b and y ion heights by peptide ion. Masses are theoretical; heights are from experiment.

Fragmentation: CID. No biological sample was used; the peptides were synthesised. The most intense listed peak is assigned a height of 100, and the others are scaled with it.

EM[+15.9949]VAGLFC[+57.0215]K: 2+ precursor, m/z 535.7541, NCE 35
277.085 [6] <b2> / 284.152 [1] <y4 2+>
307.143 [15] <y2> / 348.181 [1] <y6 2+>
376.154 [4] <b3> / 397.715 [7] <y7 2+>
447.191 [4] <b4> / 454.212 [89] <y3>
471.233 [2] <y8 2+> / 504.212 [4] <b5>
567.296 [20] <y4> / 617.296 [2] <b6>
624.317 [100] <y5> / 695.354 [62] <y6>
764.365 [1] <b7> / 794.423 [32] <y7>
924.395 [2] <b8> / 941.458 [1] <y8>

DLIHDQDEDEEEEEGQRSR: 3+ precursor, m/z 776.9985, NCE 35
229.118 [2] <b2> / 240.134 [1] <b4 2+>
262.151 [1] <y2> / 302.170 [5] <y5 2+>
342.202 [2] <b3> / 366.691 [8] <y6 2+>
418.252 [1] <y3> / 419.190 [1] <b7 2+>
431.212 [5] <y7 2+> / 479.261 [9] <b4>
495.734 [6] <y8 2+> / 541.225 [1] <b9 2+>
546.311 [1] <y4> / 560.255 [7] <y9 2+>
594.288 [5] <b5> / 603.332 [4] <y5>
605.747 [7] <b10 2+> / 670.268 [4] <b11 2+>
682.290 [8] <y11 2+> / 722.347 [6] <b6>
732.375 [7] <y6> / 746.811 [28] <y12 2+>
799.310 [2] <b13 2+> / 804.324 [13] <y13 2+>
837.374 [7] <b7> / 861.417 [1] <y7>
868.354 [26] <y14 2+> / 925.867 [99] <y15 2+>
966.416 [3] <b8> / 990.460 [2] <y8>
994.397 [100] <y16 2+> / 1034.422 [1] <b17 2+>
1077.938 [2] <b18 2+> / 1081.443 [6] <b9>
1107.481 [1] <y18 2+> / 1119.503 [1] <y9>
1210.486 [3] <b10> / 1248.545 [2] <y10>
1339.528 [2] <b11> / 1363.572 [1] <y11>
1468.571 [1] <b12> / 1492.615 [1] <y12>
1597.614 [1] <b13> / 1726.656 [1] <b14>

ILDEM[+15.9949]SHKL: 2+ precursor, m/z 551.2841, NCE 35
227.175 [20] <b2> / 260.197 [16] <y2>
316.165 [1] <y5 2+> / 342.202 [11] <b3>
380.687 [2] <y6 2+> / 397.256 [7] <y3>
438.200 [41] <y7 2+> / 471.245 [7] <b4>
484.288 [10] <y4> / 485.737 [63] <b8 2+>
494.742 [100] <y8 2+> / 618.280 [2] <b5>
631.323 [10] <y5> / 705.312 [1] <b6>
760.366 [16] <y6> / 842.371 [23] <b7>
875.393 [91] <y7> / 970.466 [3] <b8>
988.477 [8] <y8>

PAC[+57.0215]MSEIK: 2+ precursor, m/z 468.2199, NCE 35
147.113 [6] <y1> / 169.097 [15] <b2>
260.197 [55] <y2> / 329.128 [19] <b3>
384.175 [7] <y6 2+> / 389.239 [3] <y3>
476.271 [8] <y4> / 547.200 [2] <b5>
607.312 [28] <y5> / 676.243 [45] <b6>
767.343 [100] <y6> / 789.327 [11] <b7>
838.380 [36] <y7>

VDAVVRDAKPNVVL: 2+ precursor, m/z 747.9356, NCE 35
215.103 [2] <b2> / 231.170 [1] <y2>
286.140 [11] <b3> / 330.239 [1] <y3>
378.206 [1] <b7 2+> / 385.208 [7] <b4>
428.250 [1] <y8 2+> / 444.282 [1] <y4>
477.772 [1] <b9 2+> / 484.277 [2] <b5>
506.301 [1] <y9 2+> / 526.298 [8] <b10 2+>
541.334 [38] <y5> / 555.835 [1] <y10 2+>
583.320 [5] <b11 2+> / 605.369 [1] <y11 2+>
632.854 [19] <b12 2+> / 640.888 [69] <y12 2+>
669.429 [6] <y6> / 682.388 [48] <b13 2+>
698.401 [2] <y13 2+> / 740.466 [17] <y7>
755.405 [27] <b7> / 826.442 [40] <b8>
855.493 [4] <y8> / 954.537 [100] <b9>
1011.595 [4] <y9> / 1051.589 [3] <b10>
1110.663 [3] <y10> / 1165.632 [4] <b11>
1209.731 [1] <y11> / 1264.701 [3] <b12>
1280.769 [1] <y12> / 1363.769 [1] <b13>
1395.795 [1] <y13>

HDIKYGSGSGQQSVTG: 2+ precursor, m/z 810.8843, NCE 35
253.093 [12] <b2> / 276.155 [1] <y3>
363.187 [1] <y4> / 366.177 [13] <b3>
473.225 [3] <b9 2+> / 491.246 [4] <y5>
494.272 [10] <b4> / 565.765 [3] <b11 2+>
619.305 [1] <y6> / 628.299 [1] <y13 2+>
629.794 [20] <b12 2+> / 657.336 [8] <b5>
673.310 [19] <b13 2+> / 676.326 [1] <y7>
684.841 [3] <y14 2+> / 714.357 [76] <b6>
722.844 [100] <b14 2+> / 742.355 [4] <y15 2+>
763.358 [3] <y8> / 773.368 [16] <b15 2+>
801.389 [12] <b7> / 820.380 [1] <y9>
858.410 [7] <b8> / 907.412 [3] <y10>
945.442 [10] <b9> / 964.433 [14] <y11>
1002.464 [4] <b10> / 1127.496 [16] <y12>
1130.522 [11] <b11> / 1255.591 [12] <y13>
1258.581 [7] <b12> / 1345.613 [1] <b13>
1368.675 [22] <y14> / 1483.702 [8] <y15>